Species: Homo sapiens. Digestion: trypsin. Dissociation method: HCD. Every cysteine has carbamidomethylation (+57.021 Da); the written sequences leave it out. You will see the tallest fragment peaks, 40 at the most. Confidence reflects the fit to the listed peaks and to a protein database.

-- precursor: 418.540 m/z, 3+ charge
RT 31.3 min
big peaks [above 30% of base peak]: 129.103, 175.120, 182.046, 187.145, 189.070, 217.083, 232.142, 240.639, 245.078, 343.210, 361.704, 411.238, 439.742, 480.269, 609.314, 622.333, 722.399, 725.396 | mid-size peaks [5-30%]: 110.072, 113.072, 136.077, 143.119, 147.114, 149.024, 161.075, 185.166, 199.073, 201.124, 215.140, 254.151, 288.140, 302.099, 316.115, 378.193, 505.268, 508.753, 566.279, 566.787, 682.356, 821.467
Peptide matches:
1. N(deam)EGMVLEHPAR 99%
Molecular formula: C52H84N16O18S | Theoretical neutral mass: 1252.5870 Da | Matched intensity: 60% | Bonds covered: 8 of 10 | Protein match: Caspase recruitment domain-containing protein 8 (CARD8, Q9Y2G2) | Species: Homo sapiens | Order not fixed by the main ion series: N1-E2, P9-A10
Marked peaks: 110.07 Imm-H, 161.08 int. GM-CO, 175.12 y1, 189.07 int. GM, 217.08 a2, 240.64 y4(2+), 245.08 b2, 288.14 int. GMV, 302.10 b3, 343.21 y3, 361.70 y6(2+), 411.24 y7(2+), 480.27 y4, 505.27 y9(2+), 609.31 y5, 722.40 y6, 821.47 y7